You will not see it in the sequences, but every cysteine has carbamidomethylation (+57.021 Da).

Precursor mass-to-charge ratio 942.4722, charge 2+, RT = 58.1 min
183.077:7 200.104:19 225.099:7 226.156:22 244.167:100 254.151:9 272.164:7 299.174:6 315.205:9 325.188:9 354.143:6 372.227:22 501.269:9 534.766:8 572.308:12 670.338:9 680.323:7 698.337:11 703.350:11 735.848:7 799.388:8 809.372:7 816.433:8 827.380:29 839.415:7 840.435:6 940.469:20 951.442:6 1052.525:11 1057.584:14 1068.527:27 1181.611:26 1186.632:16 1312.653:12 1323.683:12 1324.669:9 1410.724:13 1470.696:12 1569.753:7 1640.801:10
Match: LGTAMSHEIQLMAEGAPK
Certainty: 99%
Alternatives: none in contention
Modifications: none
Formula: C80H134N22O26S2
Precursor error: +0.9 ppm
Share of listed intensity explained: 84%
Protein match: Neural cell adhesion molecule L1 (L1CAM, A0A6J2EEB5)
Position in protein: 120-137
Taxon: Zalophus californianus
Observed mass: 1882.930 Da
Residues whose order the peaks leave open: L1-T3, A4-M5, P17-K18
Fragment ions:
* 244.167 = y2
* 827.380 = b8
* 1068.527 = b10
* 1181.611 = b11
* 226.156 = y2-H2O
* 372.227 = y4
* 940.469 = b9
* 1186.632 = y11
* 1057.584 = y10
* 1410.724 = y13
* 1323.683 = y12
* 572.308 = y6
* 1312.653 = b12
* 698.337 = b7
* 703.350 = y7
* 1640.801 = b16
* 254.151 = b3-H2O
* 325.188 = b4-H2O
* 315.205 = y3
* 670.338 = a7
* 501.269 = y5
* 534.766 = b10²⁺
* 816.433 = y8
* 799.388 = a8
* 809.372 = b8-H2O
* 1569.753 = b15
* 272.164 = b3
* 680.323 = b7-H2O
* 225.099 = internal-SH
* 354.143 = internal-SHE

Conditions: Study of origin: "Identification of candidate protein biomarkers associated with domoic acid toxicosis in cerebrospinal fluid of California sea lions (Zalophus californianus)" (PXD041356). Species: Zalophus californianus. Sample details: material: cerebrospinal fluid; setting: stranded animals in rehabilitation, collected post-mortem. Digestion of the proteins employed trypsin. Spectra were acquired on Orbitrap Fusion Lumos.